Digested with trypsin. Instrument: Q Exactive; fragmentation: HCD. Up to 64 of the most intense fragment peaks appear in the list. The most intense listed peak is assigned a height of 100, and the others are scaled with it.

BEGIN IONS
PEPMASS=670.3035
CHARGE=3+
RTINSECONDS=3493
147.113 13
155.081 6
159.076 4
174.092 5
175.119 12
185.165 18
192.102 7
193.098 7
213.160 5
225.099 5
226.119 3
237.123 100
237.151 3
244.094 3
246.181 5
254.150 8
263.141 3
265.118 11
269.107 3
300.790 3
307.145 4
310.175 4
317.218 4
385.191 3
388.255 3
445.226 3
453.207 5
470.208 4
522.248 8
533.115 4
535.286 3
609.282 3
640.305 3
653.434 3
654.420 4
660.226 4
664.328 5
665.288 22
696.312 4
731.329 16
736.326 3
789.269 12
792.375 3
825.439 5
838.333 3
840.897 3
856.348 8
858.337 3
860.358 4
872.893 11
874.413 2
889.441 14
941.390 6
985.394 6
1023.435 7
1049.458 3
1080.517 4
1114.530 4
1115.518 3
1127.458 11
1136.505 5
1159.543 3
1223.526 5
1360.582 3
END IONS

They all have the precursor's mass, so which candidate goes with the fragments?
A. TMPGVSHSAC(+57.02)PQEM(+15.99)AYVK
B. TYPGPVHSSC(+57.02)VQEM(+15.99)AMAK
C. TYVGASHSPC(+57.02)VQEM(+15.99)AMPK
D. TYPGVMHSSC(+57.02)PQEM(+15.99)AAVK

TYPGVMHSSC(+57.02)PQEM(+15.99)AAVK, choice D. Matched b and y ions: 2 for A, 4 for B, 4 for C and 14 for D.

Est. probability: 0.99
Ions assigned: y1 (147.113), y2 (246.181), y3 (317.218), y4 (388.255), y5 (535.286), y6 (664.328), y8 (889.441), y8 2+ (445.226), y9 (1049.458), y10 (1136.505), y11 (1223.526), y12 (1360.582), y16 2+ (872.893), b2 (265.118), y8-CH4SO (825.439), y11-CH4SO (1159.543), y16-CH4SO 2+ (840.897), b15-NH3 2+ (838.333), a2 (237.123), PG internal (155.081), HS internal (225.099), PQ internal (226.119), PGV internal (254.150), MH internal (269.107), PGVM internal (385.191), PGVMH internal (522.248), PGVMHS internal (609.282)